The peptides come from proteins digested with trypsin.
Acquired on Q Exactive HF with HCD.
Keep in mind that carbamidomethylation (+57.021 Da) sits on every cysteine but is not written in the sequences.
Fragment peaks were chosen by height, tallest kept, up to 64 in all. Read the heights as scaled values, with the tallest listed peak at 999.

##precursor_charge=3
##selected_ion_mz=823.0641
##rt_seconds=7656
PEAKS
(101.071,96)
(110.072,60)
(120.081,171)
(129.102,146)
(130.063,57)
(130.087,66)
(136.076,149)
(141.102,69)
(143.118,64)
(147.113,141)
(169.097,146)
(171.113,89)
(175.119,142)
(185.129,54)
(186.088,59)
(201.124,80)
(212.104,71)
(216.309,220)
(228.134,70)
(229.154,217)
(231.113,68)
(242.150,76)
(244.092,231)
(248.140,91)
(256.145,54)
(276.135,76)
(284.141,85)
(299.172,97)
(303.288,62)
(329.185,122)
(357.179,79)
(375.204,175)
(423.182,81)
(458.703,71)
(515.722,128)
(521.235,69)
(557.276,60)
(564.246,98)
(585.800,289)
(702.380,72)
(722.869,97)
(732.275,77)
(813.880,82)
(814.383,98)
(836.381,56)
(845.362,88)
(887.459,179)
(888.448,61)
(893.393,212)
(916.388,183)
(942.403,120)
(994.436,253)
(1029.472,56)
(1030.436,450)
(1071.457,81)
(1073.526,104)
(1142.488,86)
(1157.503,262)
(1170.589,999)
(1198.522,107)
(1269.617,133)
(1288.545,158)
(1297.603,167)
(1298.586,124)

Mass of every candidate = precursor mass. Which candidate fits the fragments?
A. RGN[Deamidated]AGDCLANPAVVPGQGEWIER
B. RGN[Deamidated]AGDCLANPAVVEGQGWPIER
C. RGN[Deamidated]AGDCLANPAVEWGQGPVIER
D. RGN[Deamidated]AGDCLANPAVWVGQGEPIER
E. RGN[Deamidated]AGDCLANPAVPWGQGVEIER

E, RGN[Deamidated]AGDCLANPAVPWGQGVEIER. A count of matched b and y ions gives 13 for A, 13 for B, 13 for C, 13 for D and 16 for E.

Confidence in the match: good, 90%
Peak assignments: 101.071 imm. Q, 175.119 y1, 244.092 int GN[Deamidated]A, 299.172 int LAN, 423.182 b8++, 458.703 b9++, 515.722 b10++, 564.246 b11++, 585.800 y10++, 702.380 y6, 732.275 b7, 845.362 b8, 887.459 y8, 916.388 b9, 1030.436 b10, 1073.526 y9, 1170.589 y10, 1198.522 b12, 1297.603 b13